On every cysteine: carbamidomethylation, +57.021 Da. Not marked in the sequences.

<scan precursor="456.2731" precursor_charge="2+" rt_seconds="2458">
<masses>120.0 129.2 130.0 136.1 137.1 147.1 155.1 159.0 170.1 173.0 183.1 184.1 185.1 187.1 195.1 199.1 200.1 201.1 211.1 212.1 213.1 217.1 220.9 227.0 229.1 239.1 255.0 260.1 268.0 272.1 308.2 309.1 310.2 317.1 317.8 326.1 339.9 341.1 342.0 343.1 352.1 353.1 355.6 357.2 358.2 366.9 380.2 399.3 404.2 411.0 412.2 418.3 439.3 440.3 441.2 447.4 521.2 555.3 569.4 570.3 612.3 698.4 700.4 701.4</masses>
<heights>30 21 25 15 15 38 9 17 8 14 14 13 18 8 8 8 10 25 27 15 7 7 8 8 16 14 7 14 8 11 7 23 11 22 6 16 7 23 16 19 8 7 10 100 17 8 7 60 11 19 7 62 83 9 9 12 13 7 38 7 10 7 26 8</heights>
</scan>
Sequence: NPMIVPLK
P(correct): 99%
PTMs: none
Formula: C42H74N10O10S
Precursor error: +0.7 ppm
Species: Saccharomyces cerevisiae
Ions assigned: y1 at 147.1 | y2 at 260.1 | y3 at 357.2 | y5 at 569.4 | y6 at 700.4 | y7^2 at 399.3 | b2 at 212.1 | b3 at 343.1 | b5 at 555.3 | y1-NH3 at 130.0 | b2-NH3 at 195.1 | b3-NH3 at 326.1 | parent-H2O^2 at 447.4 | y3 M+1 at 358.2 | y5 M+1 at 570.3 | y6 M+1 at 701.4

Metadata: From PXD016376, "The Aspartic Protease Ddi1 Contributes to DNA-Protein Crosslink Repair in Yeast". Species sampled: Saccharomyces cerevisiae. Chromatin pellets in 8 M urea, reduced/alkylated, Benzonase plus LysC then trypsin digestion, C18 desalting; 50 cm C18 nano-LC (nLC1000) on Orbitrap Fusion, HCD/EThcD fragmentation, ion-trap MS/MS, SILAC quantification. Experimental condition: material: chromatin fraction. The digesting enzyme was trypsin. Data were collected with HCD fragmentation on Orbitrap Fusion. The fragment scans are low resolution (about ±0.5 m/z).